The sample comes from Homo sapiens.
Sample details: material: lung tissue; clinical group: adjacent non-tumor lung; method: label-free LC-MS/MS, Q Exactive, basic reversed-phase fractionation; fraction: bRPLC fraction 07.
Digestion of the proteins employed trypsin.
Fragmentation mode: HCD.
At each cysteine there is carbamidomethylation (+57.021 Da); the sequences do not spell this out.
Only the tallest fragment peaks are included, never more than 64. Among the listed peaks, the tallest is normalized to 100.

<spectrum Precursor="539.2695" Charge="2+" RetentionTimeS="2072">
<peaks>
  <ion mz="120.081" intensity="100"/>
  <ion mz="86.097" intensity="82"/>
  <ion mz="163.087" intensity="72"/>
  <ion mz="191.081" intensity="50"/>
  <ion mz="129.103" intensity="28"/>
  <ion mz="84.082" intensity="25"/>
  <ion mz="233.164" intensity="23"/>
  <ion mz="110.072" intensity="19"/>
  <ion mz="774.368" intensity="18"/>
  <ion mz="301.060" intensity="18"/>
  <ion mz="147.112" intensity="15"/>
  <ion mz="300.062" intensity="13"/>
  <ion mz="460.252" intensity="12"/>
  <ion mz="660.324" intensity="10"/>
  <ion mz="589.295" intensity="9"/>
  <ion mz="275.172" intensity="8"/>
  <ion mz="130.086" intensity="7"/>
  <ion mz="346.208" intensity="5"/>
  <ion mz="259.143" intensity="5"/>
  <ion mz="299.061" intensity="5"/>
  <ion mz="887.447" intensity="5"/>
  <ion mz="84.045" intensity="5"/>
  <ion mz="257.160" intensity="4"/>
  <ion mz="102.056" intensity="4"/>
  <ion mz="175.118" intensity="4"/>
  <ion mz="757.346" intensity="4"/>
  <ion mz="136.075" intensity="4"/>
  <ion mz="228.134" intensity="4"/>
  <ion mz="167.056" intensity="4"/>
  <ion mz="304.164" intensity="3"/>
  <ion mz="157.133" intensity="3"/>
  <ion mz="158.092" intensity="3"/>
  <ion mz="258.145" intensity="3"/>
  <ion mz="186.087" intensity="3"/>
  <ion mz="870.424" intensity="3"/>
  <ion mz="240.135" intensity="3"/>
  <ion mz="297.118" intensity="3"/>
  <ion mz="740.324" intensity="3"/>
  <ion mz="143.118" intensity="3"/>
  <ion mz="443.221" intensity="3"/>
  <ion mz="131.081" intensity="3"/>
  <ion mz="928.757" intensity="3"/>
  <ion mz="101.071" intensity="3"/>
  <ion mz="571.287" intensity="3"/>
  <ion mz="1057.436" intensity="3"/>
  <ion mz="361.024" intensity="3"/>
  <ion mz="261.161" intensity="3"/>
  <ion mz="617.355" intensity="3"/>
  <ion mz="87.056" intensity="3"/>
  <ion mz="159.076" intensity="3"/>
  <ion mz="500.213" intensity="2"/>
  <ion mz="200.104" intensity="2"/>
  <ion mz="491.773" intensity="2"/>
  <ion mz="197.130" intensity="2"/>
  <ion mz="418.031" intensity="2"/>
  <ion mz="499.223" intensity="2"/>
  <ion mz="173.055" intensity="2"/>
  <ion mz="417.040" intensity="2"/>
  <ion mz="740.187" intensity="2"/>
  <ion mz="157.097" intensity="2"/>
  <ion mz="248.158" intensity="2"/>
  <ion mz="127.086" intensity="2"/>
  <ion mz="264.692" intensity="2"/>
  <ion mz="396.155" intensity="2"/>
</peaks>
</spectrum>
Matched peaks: y1 +K (147.112), y2 +Q (275.172), y3 +A (346.208), y4 +N (460.252), y5 +E (589.295), y6 +A (660.324), y7 +N (774.368), y8 +L (887.447), b1 +(+43.01)-F (191.081), b2 +L (304.164), y1-H2O (129.103), y1-NH3 (130.086), y2-H2O (257.160), y2-NH3 (258.145), y4-NH3 (443.221), y5-H2O (571.287), y7-NH3 (757.346), y8-NH3 (870.424), a1 (163.087), int(NA-CO) (158.092), int(NA) (186.087), int(AQ) (200.104), int(LN) (228.134), E-H2O immonium (84.045), K-NH3 immonium (84.082), L/I immonium (86.097), N immonium (87.056), Q immonium (101.071), E immonium (102.056), F immonium (120.081)
Peptide: (+43.01)-FLNAENAQK
ID confidence: 0.99
Mods: carbamylation on the N-terminus; Chemical formula: C46H72N14O16; Calculated mass: 1076.5251 Da; Error: -0.6 ppm; Protein's organism: Homo sapiens; Precursor neutral mass: 1076.524 Da; Residues the ladder does not order: none